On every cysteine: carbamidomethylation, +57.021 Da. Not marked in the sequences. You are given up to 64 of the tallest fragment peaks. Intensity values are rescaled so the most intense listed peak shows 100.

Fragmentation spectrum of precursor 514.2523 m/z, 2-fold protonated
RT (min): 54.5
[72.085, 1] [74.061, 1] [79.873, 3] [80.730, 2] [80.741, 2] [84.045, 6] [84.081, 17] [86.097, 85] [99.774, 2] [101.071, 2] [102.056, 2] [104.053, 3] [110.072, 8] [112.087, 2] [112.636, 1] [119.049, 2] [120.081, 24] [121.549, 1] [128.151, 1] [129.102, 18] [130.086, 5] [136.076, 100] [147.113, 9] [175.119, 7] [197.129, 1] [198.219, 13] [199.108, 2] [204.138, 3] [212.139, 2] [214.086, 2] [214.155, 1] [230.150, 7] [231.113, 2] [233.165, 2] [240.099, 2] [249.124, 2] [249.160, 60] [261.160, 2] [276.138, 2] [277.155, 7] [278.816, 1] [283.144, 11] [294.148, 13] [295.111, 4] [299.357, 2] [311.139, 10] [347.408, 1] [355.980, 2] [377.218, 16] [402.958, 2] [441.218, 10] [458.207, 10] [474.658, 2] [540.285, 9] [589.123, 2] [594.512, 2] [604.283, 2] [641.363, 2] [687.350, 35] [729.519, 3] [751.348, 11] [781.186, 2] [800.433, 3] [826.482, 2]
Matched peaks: imm. K-17 = 84.081, imm. L/I = 86.097, imm. M = 104.053, imm. F = 120.081, y1-18 = 129.102, y1-17 = 130.086, imm. Y = 136.076, y1 = 147.113, y2-64 = 230.150, int. IF-28 = 233.165, a2 = 249.160, int. IF = 261.160, y2-18 = 276.138, b2 = 277.155, int. FY-28 = 283.144, y2 = 294.148, int. FM[+15.9949] = 295.111, int. FY = 311.139, y3-64 = 377.218, y3 = 441.218, int. FYF = 458.207, y4-64 = 540.285, y4 = 604.283, y5-64 = 687.350, y5 = 751.348, y6-64 = 800.433
Top candidate: YIFYFM[+15.9949]K (confidence 99%)
Theoretical neutral mass: 1026.4885 Da
Intensity explained: 83%
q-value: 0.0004
Protein: Sulfide:quinone oxidoreductase, mitochondrial (A0A3Q0KGN3)
Position in protein: 449-455
Observed mass: 1026.490 Da
Order not shown by the fragments: Y1-I2

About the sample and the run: The sample is from Schistosoma mansoni. Sample details: material: esophageal fragment; time: adult, 45 days after mouse infection. The digestion used trypsin.